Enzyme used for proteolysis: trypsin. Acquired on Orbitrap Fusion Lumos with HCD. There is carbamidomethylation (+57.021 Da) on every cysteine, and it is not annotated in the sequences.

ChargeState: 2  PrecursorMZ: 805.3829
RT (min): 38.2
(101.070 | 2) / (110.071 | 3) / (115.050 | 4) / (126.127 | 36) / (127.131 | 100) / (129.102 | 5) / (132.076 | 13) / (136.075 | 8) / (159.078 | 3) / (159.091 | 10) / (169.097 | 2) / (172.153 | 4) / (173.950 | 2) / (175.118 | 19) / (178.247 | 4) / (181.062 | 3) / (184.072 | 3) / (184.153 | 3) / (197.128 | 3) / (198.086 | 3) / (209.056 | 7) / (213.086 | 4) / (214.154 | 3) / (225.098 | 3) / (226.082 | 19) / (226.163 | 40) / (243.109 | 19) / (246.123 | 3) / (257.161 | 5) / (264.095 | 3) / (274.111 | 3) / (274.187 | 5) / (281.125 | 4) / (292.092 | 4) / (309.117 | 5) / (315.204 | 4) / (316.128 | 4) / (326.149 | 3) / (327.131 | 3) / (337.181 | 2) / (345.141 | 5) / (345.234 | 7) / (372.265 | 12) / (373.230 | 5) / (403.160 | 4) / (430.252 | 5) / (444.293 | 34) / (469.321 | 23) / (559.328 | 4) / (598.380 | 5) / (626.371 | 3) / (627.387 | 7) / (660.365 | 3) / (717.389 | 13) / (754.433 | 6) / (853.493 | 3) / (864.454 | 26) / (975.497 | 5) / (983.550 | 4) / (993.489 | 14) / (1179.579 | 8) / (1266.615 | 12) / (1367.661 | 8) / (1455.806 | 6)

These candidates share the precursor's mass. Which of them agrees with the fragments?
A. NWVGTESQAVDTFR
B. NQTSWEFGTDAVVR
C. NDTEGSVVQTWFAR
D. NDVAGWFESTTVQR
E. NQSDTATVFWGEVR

Option: B; peptide: NQTSWEFGTDAVVR. How many b and y ions does each candidate match? 1 for A, 12 for B, 1 for C, 1 for D and 4 for E.

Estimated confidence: secure, 99%
Identified fragments: y1 = 175.118, y2 = 274.187, y4 = 444.293, y5 = 559.328, y6 = 660.365, y7 = 717.389, y8 = 864.454, y9 = 993.489, y10 = 1179.579, y11 = 1266.615, y12 = 1367.661, b2 = 243.109, y2-NH3 = 257.161, y9-H2O = 975.497, b2-H2O = 225.098, b2-NH3 = 226.082, b3-H2O = 326.149, b3-NH3 = 327.131, int. GTDA = 345.141, int. SWE = 403.160, imm(Q) = 101.070, imm(W) = 159.091